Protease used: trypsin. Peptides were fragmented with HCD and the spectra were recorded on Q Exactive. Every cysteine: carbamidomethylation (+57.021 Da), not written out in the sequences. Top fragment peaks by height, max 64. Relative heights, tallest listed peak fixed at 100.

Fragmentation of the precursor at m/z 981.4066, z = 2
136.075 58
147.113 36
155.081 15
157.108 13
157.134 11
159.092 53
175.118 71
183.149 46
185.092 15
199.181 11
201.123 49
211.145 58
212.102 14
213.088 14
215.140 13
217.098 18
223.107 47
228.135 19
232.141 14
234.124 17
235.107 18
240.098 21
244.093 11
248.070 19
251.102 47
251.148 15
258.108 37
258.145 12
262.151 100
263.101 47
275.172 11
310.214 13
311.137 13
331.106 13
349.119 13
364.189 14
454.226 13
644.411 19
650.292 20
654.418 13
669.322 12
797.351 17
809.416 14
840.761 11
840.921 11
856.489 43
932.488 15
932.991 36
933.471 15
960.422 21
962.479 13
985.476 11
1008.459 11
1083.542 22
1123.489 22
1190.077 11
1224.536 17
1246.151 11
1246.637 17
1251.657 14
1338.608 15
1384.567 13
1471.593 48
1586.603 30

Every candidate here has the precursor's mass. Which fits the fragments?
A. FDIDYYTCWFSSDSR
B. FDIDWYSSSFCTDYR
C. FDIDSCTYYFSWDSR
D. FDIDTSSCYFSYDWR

Final answer: C, FDIDSCTYYFSWDSR. Per candidate, the matched b and y ions number 5 for A, 4 for B, 11 for C and 4 for D.

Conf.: high
Peak identities:
136.075  imm(Y)
157.108  y1-H2O
159.092  imm(W)
175.118  y1
235.107  a2
262.151  y2
263.101  b2
331.106  internal SCT-H2O
349.119  internal SCT
650.292  y5
797.351  y6
960.422  y7
1123.489  y8
1224.536  y9
1384.567  y10
1471.593  y11
1586.603  y12